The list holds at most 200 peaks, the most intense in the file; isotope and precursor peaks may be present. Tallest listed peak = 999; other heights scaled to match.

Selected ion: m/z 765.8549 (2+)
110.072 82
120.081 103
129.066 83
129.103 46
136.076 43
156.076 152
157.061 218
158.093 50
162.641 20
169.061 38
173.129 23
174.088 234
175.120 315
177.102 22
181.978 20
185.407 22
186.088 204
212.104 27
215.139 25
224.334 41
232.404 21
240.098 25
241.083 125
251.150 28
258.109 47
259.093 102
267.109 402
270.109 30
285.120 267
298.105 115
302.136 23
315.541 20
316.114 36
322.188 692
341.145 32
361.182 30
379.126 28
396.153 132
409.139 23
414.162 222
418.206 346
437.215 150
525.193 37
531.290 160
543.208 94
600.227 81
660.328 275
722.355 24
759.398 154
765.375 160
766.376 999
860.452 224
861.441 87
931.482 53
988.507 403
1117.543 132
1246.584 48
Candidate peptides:
* (fo)-AGQEEGATVEIGGER: medium
Neutral mass: 1529.695 Da
Fragment ions: 129.066 = a2, 157.061 = b2, 158.093 = y1-NH3, 175.120 = y1, 186.088 = internal GQ, 240.098 = internal QE-H2O, 241.083 = internal EE-H2O, 258.109 = internal QE, 259.093 = internal EE, 267.109 = b3-H2O, 285.120 = b3, 298.105 = internal EEG-H2O, 316.114 = internal EEG, 361.182 = y3, 396.153 = b4-H2O, 414.162 = b4, 418.206 = y4, 525.193 = b5-H2O, 531.290 = y5, 543.208 = b5, 600.227 = b6, 660.328 = y6, 759.398 = y7, 860.452 = y8, 931.482 = y9, 988.507 = y10, 1117.543 = y11, 1246.584 = y12

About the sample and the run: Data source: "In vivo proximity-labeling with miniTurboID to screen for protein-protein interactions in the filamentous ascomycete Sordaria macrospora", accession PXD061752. In terms of species, the sample is from Sordaria macrospora. Conditions of this sample: material: mycelium, biotin affinity-enriched proteins; medium: Biomalt maize medium. Protein digestion was performed with trypsin. Analysis was carried out on Q Exactive HF. These are deconvoluted peaks, so an ion of higher charge, the precursor included, can appear at its 1+ m/z.